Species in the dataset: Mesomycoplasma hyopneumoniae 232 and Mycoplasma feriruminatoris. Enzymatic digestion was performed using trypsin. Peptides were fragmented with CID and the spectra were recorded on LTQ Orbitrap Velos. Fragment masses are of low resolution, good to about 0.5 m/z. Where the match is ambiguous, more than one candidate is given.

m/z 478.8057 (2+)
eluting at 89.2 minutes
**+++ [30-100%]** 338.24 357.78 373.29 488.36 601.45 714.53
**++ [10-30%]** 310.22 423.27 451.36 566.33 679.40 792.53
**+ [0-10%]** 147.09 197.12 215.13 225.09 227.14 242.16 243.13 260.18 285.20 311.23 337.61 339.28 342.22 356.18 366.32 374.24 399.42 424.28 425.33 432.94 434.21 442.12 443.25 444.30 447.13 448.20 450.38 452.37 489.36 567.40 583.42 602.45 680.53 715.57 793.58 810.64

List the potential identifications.
EIILDLIK
How sure: high
Alternatives: none close

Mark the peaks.
147.09 -> y1, 215.13 -> a2, 225.09 -> b2-18, 260.18 -> y2, 338.24 -> b3-18, 357.78 -> y6^2+, 373.29 -> y3, 374.24 -> y3 isotope, 451.36 -> b4-18, 452.37 -> b4-18 isotope, 488.36 -> y4, 489.36 -> y4 isotope, 566.33 -> b5-18, 567.40 -> b5-18 isotope, 601.45 -> y5, 602.45 -> y5 isotope, 679.40 -> b6-18, 680.53 -> b6-18 isotope, 714.53 -> y6, 715.57 -> y6 isotope, 792.53 -> b7-18, 793.58 -> b7-18 isotope